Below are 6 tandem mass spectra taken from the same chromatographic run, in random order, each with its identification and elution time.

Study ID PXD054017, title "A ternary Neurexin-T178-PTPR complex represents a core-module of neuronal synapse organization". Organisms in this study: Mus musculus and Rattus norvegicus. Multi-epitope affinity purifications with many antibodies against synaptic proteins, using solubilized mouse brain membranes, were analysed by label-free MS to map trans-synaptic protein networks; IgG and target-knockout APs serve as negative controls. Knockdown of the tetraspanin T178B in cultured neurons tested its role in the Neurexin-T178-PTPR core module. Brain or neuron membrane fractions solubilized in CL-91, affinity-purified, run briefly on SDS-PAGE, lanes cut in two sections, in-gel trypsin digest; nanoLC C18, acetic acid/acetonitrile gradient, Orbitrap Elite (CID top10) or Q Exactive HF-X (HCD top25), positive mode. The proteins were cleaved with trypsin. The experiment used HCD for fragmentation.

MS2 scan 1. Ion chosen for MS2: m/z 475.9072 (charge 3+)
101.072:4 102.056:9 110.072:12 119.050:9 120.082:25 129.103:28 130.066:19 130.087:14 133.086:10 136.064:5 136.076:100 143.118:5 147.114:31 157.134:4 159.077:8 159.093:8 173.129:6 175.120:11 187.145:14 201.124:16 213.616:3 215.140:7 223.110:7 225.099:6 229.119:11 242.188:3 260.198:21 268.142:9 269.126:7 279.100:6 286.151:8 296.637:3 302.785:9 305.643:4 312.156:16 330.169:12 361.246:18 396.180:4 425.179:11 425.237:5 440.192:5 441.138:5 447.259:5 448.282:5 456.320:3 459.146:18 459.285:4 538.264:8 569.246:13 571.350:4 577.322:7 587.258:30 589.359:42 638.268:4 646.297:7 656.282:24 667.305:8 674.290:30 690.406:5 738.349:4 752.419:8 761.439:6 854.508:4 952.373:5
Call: ERWDSYDLTIK (99%)
Matched peaks:
| m/z | ion |
|---|---|
| 147.114 | y1+ |
| 260.198 | y2+ |
| 361.246 | y3+ |
| 589.359 | y5+ |
| 752.419 | y6+ |
| 286.151 | b2+ |
| 587.258 | b4+ |
| 674.290 | b5+ |
| 952.373 | b7+ |
| 129.103 | y1-H2O+ |
| 130.087 | y1-NH3+ |
| 242.188 | y2-H2O+ |
| 456.320 | y4-H2O+ |
| 571.350 | y5-H2O+ |
| 268.142 | b2-H2O+ |
| 269.126 | b2-NH3+ |
| 569.246 | b4-H2O+ |
| 656.282 | b5-H2O+ |
| 102.056 | a1+ |
| 646.297 | a5+ |
| 187.145 | int LT-CO |
| 201.124 | int DL-CO |
| 215.140 | int LT |
| 229.119 | int DL |
| 279.100 | int YD |
| 312.156 | int DLT-H2O |
| 330.169 | int DLT |
| 136.076 | immonium Y |
| 159.093 | immonium W |
Probable co-eluting peptide: HSEALEALETSIK (3+), giving b2+ 225.099, b4+ 425.179, b5+ 538.264, y5+ 577.322, b6+ 667.305, y6+ 690.406, y7+ 761.439
Retention time: 50.2 min

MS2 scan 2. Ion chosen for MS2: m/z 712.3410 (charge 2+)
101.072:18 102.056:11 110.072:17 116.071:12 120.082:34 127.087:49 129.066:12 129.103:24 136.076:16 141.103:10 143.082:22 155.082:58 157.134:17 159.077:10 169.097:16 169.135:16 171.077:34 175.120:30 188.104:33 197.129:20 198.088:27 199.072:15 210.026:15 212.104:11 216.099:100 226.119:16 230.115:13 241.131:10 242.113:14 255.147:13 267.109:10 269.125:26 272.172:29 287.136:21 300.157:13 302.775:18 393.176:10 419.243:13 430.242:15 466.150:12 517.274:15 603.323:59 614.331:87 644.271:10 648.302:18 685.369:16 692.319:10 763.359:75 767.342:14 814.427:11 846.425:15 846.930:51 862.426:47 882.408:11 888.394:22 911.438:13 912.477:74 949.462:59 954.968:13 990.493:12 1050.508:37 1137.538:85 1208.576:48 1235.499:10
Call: NTASTSVC[Carbamidomethyl]PSPFR (98%)
Matched peaks:
| m/z | ion |
|---|---|
| 175.120 | y1+ |
| 419.243 | y3+ |
| 603.323 | y5+ |
| 763.359 | y6+ |
| 862.426 | y7+ |
| 949.462 | y8+ |
| 1050.508 | y9+ |
| 1137.538 | y10+ |
| 1208.576 | y11+ |
| 216.099 | b2+ |
| 287.136 | b3+ |
| 198.088 | b2-H2O+ |
| 199.072 | b2-NH3+ |
| 269.125 | b3-H2O+ |
| 188.104 | a2+ |
| 159.077 | int AS |
| 120.082 | immonium F |
Retention time: 37.5 min

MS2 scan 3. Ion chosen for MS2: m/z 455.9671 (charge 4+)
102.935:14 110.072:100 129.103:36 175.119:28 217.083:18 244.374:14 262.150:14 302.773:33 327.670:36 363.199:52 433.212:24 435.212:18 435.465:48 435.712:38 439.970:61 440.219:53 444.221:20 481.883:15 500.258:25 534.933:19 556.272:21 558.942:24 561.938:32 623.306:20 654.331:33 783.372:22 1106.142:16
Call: M[Oxidation]AVRPQDHSEGPHTSR (99%)
Matched peaks:
| m/z | ion |
|---|---|
| 175.119 | y1+ |
| 262.150 | y2+ |
| 363.199 | y3+ |
| 500.258 | y4+ |
| 654.331 | y6+ |
| 327.670 | y6++ |
| 783.372 | y7+ |
| 435.712 | y8++ |
| 534.933 | y14+++ |
| 439.970 | parent-CH4SO++++ |
| 217.083 | int SE |
| 110.072 | immonium H |
| 440.219 | parent-CH4SO++++ isotope |
Retention time: 14.5 min

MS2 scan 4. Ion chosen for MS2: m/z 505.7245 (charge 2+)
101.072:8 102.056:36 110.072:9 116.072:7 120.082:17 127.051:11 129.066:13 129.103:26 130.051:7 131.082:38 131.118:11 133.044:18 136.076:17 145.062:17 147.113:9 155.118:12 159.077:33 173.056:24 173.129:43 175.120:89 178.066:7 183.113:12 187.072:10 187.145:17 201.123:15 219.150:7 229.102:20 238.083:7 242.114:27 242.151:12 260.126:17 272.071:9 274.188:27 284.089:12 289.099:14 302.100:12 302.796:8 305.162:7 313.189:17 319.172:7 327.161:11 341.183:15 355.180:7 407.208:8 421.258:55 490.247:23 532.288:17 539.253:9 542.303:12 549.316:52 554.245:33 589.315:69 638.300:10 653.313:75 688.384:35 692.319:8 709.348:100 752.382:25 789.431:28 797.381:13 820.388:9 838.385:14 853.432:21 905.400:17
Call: DGEC[Carbamidomethyl]QFVR (99%)
Matched peaks:
| m/z | ion |
|---|---|
| 175.120 | y1+ |
| 274.188 | y2+ |
| 421.258 | y3+ |
| 549.316 | y4+ |
| 709.348 | y5+ |
| 355.180 | y5++ |
| 838.385 | y6+ |
| 173.056 | b2+ |
| 302.100 | b3+ |
| 532.288 | y4-NH3+ |
| 692.319 | y5-NH3+ |
| 820.388 | y6-H2O+ |
| 284.089 | b3-H2O+ |
| 145.062 | a2+ |
| 101.072 | immonium Q |
| 102.056 | immonium E |
| 120.082 | immonium F |
| 133.044 | immonium C(cam) |
Probable co-eluting peptide: SATVVM[Oxidation]MTR (2+), giving b2+ 159.077, b3+ 260.126, y3+ 407.208, y4+ 554.245, y5+ 653.313, y6+ 752.382, y7+ 853.432
Retention time: 30.3 min

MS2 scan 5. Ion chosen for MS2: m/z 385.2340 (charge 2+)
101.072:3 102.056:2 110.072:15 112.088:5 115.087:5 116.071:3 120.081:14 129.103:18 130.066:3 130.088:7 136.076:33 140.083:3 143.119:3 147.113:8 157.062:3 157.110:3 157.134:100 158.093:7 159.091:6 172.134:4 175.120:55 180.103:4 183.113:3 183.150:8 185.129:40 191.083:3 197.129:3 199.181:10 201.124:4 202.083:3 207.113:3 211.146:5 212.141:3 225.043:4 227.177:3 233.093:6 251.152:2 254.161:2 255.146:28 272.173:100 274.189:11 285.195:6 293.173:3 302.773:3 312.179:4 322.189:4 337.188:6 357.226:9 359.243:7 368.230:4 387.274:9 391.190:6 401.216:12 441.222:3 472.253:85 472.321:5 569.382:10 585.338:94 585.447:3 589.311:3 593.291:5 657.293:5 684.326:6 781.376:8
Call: ALIAEPR (99%)
Matched peaks:
| m/z | ion |
|---|---|
| 175.120 | y1+ |
| 272.173 | y2+ |
| 401.216 | y3+ |
| 472.253 | y4+ |
| 585.338 | y5+ |
| 293.173 | y5++ |
| 185.129 | b2+ |
| 157.110 | y1-H2O+ |
| 158.093 | y1-NH3+ |
| 254.161 | y2-H2O+ |
| 255.146 | y2-NH3+ |
| 157.134 | a2+ |
| 199.181 | int LI-CO |
| 227.177 | int LI |
| 102.056 | immonium E |
| 112.088 | immonium R-NH3 |
Retention time: 31.6 min

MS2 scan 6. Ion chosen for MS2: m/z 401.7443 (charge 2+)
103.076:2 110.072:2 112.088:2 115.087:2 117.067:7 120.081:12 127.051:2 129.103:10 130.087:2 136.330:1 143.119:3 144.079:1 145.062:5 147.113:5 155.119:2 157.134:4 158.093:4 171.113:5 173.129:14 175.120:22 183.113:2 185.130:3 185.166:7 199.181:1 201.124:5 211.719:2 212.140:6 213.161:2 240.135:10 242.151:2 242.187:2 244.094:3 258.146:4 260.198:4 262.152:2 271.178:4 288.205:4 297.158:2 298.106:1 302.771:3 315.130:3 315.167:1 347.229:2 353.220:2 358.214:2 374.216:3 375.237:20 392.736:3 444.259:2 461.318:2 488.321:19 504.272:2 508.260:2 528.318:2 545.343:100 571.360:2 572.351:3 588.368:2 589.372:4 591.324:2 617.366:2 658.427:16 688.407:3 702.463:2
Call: GSLGLSLR (99%)
Matched peaks:
| m/z | ion |
|---|---|
| 175.120 | y1+ |
| 288.205 | y2+ |
| 375.237 | y3+ |
| 488.321 | y4+ |
| 545.343 | y5+ |
| 658.427 | y6+ |
| 145.062 | b2+ |
| 258.146 | b3+ |
| 315.167 | b4+ |
| 158.093 | y1-NH3+ |
| 271.178 | y2-NH3+ |
| 358.214 | y3-NH3+ |
| 528.318 | y5-NH3+ |
| 127.051 | b2-H2O+ |
| 240.135 | b3-H2O+ |
| 297.158 | b4-H2O+ |
| 117.067 | a2+ |
| 392.736 | parent-H2O++ |
| 143.119 | int LG-CO |
| 171.113 | int LG |
| 173.129 | int SL-CO |
| 183.113 | int SL-H2O |
| 201.124 | int SL |
| 112.088 | immonium R-NH3 |
Retention time: 43.6 min